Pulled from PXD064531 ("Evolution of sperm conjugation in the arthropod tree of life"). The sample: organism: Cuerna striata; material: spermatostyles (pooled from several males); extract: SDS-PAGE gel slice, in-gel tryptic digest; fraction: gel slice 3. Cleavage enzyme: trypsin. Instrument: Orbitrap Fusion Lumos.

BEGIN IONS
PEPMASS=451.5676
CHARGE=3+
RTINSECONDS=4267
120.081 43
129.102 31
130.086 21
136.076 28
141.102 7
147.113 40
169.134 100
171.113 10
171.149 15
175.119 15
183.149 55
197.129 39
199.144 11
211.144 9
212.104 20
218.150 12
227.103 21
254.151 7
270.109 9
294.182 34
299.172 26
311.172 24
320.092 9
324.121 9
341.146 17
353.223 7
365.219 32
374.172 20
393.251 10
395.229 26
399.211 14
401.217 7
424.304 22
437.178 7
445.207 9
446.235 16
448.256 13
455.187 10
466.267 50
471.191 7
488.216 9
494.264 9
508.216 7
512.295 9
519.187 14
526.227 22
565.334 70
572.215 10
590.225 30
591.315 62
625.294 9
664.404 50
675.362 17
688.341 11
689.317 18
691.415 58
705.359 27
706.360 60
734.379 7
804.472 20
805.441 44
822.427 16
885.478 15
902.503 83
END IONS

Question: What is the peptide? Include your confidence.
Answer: GDM(+15.99)AGAAVVVATFK
Estimated confidence: 99%
Runners-up: -

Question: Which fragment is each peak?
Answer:
| m/z | ion |
|---|---|
| 120.081 | immonium F |
| 129.102 | y1-H2O+ |
| 130.086 | y1-NH3+ |
| 147.113 | y1+ |
| 294.182 | y2+ |
| 299.172 | internal GAAV |
| 320.092 | b3+ |
| 395.229 | y3+ |
| 448.256 | y4-H2O+ |
| 455.187 | b6-CH4SO+ |
| 466.267 | y4+ |
| 519.187 | b6+ |
| 526.227 | b7-CH4SO+ |
| 565.334 | y5+ |
| 572.215 | b7-H2O+ |
| 590.225 | b7+ |
| 625.294 | b8-CH4SO+ |
| 664.404 | y6+ |

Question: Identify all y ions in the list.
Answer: y1, y2, y3, y4, y5 and y6.

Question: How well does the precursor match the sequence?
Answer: The error is +0.3 ppm relative to the theoretical m/z of 451.5675.

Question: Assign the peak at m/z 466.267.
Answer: Assignment for m/z 466.267: y4+, i.e. the last 4 residues (ATFK), charge 1+.

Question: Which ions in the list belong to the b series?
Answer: b3, b6 and b7.